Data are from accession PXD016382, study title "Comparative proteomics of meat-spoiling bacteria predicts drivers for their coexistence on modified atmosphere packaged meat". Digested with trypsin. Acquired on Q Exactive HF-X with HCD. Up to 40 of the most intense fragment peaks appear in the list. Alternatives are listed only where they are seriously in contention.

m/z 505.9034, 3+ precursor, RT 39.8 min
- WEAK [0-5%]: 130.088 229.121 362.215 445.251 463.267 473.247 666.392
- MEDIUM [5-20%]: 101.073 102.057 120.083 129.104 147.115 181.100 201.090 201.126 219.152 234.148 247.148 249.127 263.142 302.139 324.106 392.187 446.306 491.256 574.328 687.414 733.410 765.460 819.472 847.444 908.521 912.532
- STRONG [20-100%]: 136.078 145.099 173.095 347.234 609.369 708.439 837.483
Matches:
#1 PGWHIEC(cam)SAMAEK (tentative, 40%)
Neutral mass: 1514.688 Da
Peak identities: 147.115: y1 | 130.088: y1-NH3